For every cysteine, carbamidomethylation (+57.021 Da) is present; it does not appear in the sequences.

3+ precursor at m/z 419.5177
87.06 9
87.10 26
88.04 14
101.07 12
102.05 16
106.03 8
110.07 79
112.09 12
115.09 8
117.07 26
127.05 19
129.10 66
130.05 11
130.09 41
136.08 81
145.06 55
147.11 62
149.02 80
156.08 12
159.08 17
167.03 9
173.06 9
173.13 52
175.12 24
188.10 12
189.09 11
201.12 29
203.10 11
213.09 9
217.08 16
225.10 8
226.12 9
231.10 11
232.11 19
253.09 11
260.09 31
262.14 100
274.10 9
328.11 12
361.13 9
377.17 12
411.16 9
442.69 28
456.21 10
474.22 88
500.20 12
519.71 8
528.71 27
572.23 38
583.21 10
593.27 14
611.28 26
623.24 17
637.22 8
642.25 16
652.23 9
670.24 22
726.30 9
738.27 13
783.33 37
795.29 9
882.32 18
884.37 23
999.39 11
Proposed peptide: ISGDTGDHPDDK, near certain
Modified residues: none | Calculated mass: 1255.5317 Da | Matched intensity: 68% | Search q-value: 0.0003 | Observed mass: 1255.531 Da
Fragment ions: 147.11: y1, 262.14: y2, 377.17: y3, 189.09: y3^2, 611.28: y5, 726.30: y6, 884.37: y8, 442.69: y8^2, 999.39: y9, 500.20: y9^2, 528.71: y10^2, 572.23: y11^2, 201.12: b2, 474.22: b5, 783.33: b8, 129.10: y1-H2O, 130.09: y1-NH3, 593.27: y5-H2O, 519.71: y10-H2O^2, 456.21: b5-H2O, 173.13: a2, 117.07: internal-SG-CO, 127.05: internal-SG-H2O, 145.06: internal-SG, 159.08: internal-TG, 173.06: internal-GD, 213.09: internal-PD, 217.08: internal-DT, 225.10: internal-DH-CO, 253.09: internal-DH, 260.09: internal-SGD, 274.10: internal-GDT, 328.11: internal-PDD, 361.13: internal-SGDT, 411.16: internal-TGDH, 88.04: imm. D, 110.07: imm. H

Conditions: The sample: organism: Arabidopsis thaliana; strain: Columbia; material: leaf apoplastic fluid; genotype: wild type; extract: Lys-C/trypsin digest. Digestion of the proteins employed trypsin. How were the spectra acquired? On Q Exactive, using HCD.